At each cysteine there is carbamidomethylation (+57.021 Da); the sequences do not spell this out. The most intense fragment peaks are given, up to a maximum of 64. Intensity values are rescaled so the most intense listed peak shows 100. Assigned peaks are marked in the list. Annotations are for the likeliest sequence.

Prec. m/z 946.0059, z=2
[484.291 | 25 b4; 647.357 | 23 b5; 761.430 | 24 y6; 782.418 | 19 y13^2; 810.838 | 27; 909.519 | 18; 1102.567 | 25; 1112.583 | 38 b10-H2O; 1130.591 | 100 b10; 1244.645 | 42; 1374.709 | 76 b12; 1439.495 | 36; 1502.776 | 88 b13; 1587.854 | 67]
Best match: VVERYPPTTSPFQIEK (0.90)
Mods: none
Theoretical neutral mass: 1889.9887 Da
Share of listed intensity explained: 65%
Cleavages seen: 6 of 15
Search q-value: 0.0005

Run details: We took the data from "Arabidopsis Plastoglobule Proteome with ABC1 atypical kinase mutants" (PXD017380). The sample was prepared from Arabidopsis thaliana. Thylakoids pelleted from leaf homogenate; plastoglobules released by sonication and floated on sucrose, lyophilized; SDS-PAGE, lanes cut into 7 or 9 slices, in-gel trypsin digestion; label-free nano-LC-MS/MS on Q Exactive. Conditions of this sample: strain: Col-0; time: 2.5 weeks growth; medium: soil, 16 hour photoperiod. Enzyme used for proteolysis: trypsin. The data come from Q Exactive.